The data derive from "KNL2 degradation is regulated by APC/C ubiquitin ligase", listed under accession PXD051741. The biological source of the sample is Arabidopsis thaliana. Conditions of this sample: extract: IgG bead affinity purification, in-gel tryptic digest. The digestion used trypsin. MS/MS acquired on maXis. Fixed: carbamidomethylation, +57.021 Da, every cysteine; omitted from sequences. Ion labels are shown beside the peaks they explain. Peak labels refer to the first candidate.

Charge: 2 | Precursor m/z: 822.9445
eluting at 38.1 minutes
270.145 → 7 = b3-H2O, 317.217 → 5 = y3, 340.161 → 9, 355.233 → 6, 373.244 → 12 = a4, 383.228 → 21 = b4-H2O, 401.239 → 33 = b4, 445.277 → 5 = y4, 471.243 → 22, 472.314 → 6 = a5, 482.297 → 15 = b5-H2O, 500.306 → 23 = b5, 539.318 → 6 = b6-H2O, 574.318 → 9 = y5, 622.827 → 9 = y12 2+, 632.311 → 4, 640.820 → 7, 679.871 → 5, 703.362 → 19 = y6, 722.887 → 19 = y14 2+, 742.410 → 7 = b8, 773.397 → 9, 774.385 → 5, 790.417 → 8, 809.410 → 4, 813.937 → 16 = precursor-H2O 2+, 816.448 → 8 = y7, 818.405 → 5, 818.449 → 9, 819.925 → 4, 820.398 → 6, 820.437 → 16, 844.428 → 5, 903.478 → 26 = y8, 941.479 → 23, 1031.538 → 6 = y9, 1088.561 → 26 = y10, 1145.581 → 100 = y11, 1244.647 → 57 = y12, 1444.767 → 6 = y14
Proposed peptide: VTSIVGGQSIEEQGLK [99%]
Mods: none | Elemental formula: C70H121N19O26 | Precursor error: +0.9 ppm | Matched intensity: 75% | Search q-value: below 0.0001 | Order not fixed by the main ion series: V1-T2, S3-I4, G14-K16